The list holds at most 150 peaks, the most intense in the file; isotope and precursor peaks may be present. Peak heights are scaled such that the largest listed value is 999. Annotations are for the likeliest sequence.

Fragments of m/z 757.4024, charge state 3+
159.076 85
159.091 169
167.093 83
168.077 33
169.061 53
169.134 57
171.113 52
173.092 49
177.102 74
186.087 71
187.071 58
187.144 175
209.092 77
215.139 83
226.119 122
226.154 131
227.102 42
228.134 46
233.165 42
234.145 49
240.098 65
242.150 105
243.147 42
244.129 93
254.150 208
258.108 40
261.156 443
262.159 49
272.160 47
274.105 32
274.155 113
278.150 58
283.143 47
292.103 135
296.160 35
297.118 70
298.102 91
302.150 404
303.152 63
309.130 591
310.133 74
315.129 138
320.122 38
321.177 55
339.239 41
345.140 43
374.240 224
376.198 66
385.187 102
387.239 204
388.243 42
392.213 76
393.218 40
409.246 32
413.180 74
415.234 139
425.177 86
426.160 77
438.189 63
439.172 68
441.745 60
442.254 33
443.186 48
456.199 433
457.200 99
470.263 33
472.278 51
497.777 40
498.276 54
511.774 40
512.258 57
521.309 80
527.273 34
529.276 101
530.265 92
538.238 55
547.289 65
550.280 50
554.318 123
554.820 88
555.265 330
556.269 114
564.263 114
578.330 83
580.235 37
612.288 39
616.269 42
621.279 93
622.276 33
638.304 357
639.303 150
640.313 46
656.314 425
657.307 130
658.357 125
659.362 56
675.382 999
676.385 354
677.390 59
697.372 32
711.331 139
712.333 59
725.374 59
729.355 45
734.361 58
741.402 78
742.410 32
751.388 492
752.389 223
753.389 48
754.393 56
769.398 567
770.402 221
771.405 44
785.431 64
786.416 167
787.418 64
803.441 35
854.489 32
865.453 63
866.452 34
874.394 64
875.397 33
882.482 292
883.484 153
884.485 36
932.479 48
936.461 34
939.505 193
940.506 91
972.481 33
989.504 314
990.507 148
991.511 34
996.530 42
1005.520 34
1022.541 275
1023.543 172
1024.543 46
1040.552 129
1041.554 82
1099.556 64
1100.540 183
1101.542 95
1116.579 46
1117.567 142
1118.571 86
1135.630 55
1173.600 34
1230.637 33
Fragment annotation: 261.156 y2+ +NK, 374.240 y3+ +I, 521.309 y4+ +F, 578.330 y5+ +G, 675.382 y6+ +P, 803.441 y7+ +Q, 932.479 y8+ +E, 989.504 y9+ +G, 1117.567 y10+ +Q, 1230.637 y11+ +I, 309.130 b2+ +(+57.02)-NH, 456.199 b3+ +F, 555.265 b4+ +V, 656.314 b5+ +T, 769.398 b6+ +I, 882.482 b7+ +L, 441.745 b7++, 939.505 b8+ +G, 1040.552 b9+ +T, 1005.520 b18++, 243.147 y2-H2O+, 244.129 y2-NH3+, 658.357 y6-NH3+, 786.416 y7-NH3+, 972.481 y9-NH3+, 1099.556 y10-H2O+, 1100.540 y10-NH3+, 550.280 y10-H2O++, 292.103 b2-NH3+, 438.189 b3-H2O+, 439.172 b3-NH3+, 538.238 b4-NH3+, 638.304 b5-H2O+, 376.198 b6-H2O++, 865.453 b7-NH3+, 1022.541 b9-H2O+, 511.774 b9-H2O++, 1135.630 b10-H2O+, 725.374 b13-H2O++, 527.273 a4+, 741.402 a6+, 854.489 a7+, 159.076 int GT, 169.061 int GE-H2O, 171.113 int LG, 186.087 int QG, 187.071 int GE, 187.144 int TI-CO, 215.139 int TI, 226.119 int QP, 228.134 int IN, 240.098 int EQ-H2O, 242.150 int IQ, 254.150 int LGT-H2O, 258.108 int EQ, 272.160 int LGT, 297.118 int QGE-H2O, 302.150 int PGF, 315.129 int QGE, 415.234 int PGFI, 443.186 int QGEQ, 529.276 int PGFIN, 262.159 y2+ M+1, 303.152 int PGF M+1, 310.133 b2+ M+1, 457.200 b3+ M+1, 556.269 b4+ M+1, 639.303 b5-H2O+ M+1, 659.362 y6-NH3+ M+1, 676.385 y6+ M+1, 677.390 y6+ M+2, 742.410 a6+ M+1, 770.402 b6+ M+1, 771.405 b6+ M+2, 787.418 y7-NH3+ M+1, 866.452 b7-NH3+ M+1, 883.484 b7+ M+1, 884.485 b7+ M+2, 940.506 b8+ M+1, 990.507 y9+ M+1, 991.511 y9+ M+2, 1023.543 b9-H2O+ M+1, 1024.543 b9-H2O+ M+2, 1041.554 b9+ M+1, 1101.542 y10-NH3+ M+1, 1118.571 y10+ M+1
Rank 1: (+57.02)-NHFVTILGTIQGEQPGFINK
Confidence: 0.65
Could also be: NH(+57.02)FVTILGTIQGEQPGFINK, 0.10; none of these, 0.25
The fragments leave the site open.
Precursor neutral mass: 2269.185 Da

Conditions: Taxon: Escherichia coli. Digestion was done with trypsin. Note that the data were acquired on Q Exactive with HCD fragmentation.